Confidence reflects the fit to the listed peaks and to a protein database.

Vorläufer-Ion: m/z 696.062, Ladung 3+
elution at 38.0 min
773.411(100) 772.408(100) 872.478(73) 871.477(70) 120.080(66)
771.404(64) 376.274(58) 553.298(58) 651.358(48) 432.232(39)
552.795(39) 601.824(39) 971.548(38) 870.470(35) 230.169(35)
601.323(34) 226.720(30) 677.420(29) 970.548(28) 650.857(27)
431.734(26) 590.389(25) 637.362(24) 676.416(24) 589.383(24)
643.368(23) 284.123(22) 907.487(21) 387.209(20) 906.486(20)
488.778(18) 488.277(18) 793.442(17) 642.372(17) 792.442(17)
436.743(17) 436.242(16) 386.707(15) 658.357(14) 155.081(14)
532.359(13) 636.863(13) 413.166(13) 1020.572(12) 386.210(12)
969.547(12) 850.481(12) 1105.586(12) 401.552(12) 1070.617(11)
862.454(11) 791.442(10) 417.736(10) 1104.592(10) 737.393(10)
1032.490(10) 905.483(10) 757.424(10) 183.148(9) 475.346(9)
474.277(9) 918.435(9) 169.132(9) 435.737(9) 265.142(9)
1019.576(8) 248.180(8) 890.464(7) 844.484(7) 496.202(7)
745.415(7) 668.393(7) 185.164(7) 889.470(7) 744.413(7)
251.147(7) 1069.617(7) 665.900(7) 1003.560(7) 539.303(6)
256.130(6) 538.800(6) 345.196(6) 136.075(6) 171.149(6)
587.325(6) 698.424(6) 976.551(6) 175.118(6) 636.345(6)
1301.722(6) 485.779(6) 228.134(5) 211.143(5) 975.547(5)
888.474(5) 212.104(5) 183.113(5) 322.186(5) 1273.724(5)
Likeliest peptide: (tmt)-DSPLEVVVLNDSGGVK(tmt)
Reliability: secure, 99%
Lower-ranked matches: none in contention
PTMs: a TMT 6/10/11-plex tag on the N-terminus and a TMT 6/10/11-plex tag on K16
Elemental formula: C86[13C]8H158N20[15N]2O30
Calculated monoisotopic mass: 2085.1723 Da
Cleavages seen: 13 of 15
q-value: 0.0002
Order not shown by the fragments: P3-L4, V8-L9
Peak annotations:
mz,ion
230.169,intact tag
345.196,b1
376.274,y1
432.232,b2
475.346,y2
532.359,y3
589.383,y4
642.372,b4
676.416,y5
771.404,b5
791.442,y6
870.470,b6
905.483,y7
969.547,b7

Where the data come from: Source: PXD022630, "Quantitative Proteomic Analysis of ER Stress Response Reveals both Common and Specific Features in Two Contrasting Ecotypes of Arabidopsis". Origin (species): Arabidopsis thaliana. The protease used was trypsin. The measurements used Q Exactive as the mass spectrometer and HCD for fragmentation.